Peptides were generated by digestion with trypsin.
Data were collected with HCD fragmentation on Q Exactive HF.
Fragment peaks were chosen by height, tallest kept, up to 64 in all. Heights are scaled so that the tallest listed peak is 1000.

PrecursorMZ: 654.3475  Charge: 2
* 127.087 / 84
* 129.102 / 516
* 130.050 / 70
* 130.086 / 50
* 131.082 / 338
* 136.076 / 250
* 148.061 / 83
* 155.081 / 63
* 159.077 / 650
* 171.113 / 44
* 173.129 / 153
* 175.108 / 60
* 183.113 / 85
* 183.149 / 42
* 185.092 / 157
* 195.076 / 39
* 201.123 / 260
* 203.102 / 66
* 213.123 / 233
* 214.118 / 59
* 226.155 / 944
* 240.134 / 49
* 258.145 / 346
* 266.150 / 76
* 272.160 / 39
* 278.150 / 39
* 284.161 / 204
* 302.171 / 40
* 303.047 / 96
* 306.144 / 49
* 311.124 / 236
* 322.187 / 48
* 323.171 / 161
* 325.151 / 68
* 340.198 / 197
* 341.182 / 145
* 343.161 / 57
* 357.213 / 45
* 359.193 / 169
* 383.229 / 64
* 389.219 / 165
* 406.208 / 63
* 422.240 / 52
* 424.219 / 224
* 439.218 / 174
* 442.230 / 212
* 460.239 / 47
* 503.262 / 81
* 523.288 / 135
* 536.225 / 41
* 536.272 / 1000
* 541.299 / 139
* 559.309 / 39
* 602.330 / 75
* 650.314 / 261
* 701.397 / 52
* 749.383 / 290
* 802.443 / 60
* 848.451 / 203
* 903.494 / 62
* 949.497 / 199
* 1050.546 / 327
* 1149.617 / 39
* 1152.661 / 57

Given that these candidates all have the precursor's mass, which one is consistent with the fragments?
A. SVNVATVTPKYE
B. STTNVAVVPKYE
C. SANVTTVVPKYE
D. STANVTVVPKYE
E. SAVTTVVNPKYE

Option E. The counts of b and y ions that match are 4 for A, 4 for B, 6 for C, 4 for D and 15 for E.

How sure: 99%
Peak identities: {"536.272": "y4+", "226.155": "int PK", "159.077": "b2+", "258.145": "b3+", "131.082": "a2+", "1050.546": "y9+", "749.383": "y6+", "650.314": "y5+", "201.123": "int VT", "136.076": "imm(Y)", "311.124": "y2+", "442.230": "b5-H2O+", "284.161": "int VTT-H2O", "848.451": "y7+", "949.497": "y8+", "340.198": "int NPK", "439.218": "y3+", "359.193": "b4+", "389.219": "int PKY", "185.092": "int TT-H2O", "173.129": "int VT-CO", "341.182": "b4-H2O+", "541.299": "b6-H2O+", "183.113": "int VT-H2O", "148.061": "y1+", "503.262": "int NPKY", "130.050": "y1-H2O+", "203.102": "int TT", "175.108": "int TT-CO", "214.118": "int VN", "240.134": "b3-H2O+", "460.239": "b5+", "171.113": "int AV", "302.171": "int VTT", "272.160": "int AVT", "559.309": "b6+", "1149.617": "y10+"}